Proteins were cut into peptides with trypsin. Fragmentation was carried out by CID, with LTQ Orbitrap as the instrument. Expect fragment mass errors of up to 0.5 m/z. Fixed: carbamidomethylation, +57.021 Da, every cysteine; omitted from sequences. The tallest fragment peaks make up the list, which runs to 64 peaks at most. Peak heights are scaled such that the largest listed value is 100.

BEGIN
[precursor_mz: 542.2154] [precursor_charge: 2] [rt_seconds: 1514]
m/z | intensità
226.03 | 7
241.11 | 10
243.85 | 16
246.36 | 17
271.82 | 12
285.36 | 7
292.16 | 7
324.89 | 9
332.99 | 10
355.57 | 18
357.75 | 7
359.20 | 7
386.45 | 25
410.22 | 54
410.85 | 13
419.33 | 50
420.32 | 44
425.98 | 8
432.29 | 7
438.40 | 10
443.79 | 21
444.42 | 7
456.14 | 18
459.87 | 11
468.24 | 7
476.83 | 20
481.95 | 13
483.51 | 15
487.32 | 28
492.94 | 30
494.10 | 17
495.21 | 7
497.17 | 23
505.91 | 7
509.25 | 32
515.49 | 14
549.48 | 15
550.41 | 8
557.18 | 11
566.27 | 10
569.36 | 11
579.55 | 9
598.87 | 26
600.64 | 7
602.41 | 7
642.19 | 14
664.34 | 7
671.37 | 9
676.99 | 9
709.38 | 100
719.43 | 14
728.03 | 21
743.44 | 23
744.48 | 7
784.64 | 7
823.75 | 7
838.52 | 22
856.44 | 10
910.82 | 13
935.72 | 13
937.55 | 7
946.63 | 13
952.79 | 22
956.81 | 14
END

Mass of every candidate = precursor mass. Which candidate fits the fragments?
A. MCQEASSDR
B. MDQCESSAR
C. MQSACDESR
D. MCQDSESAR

Candidate B. In terms of matched b and y ions, the counts are 7 for A, 11 for B, 3 for C and 9 for D.

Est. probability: 99%
Interpreted peaks: y2 246.36, y6^2 355.57, y7^2 419.33, y8^2 476.83, y5 549.48, b5 664.34, y6 709.38, b7 838.52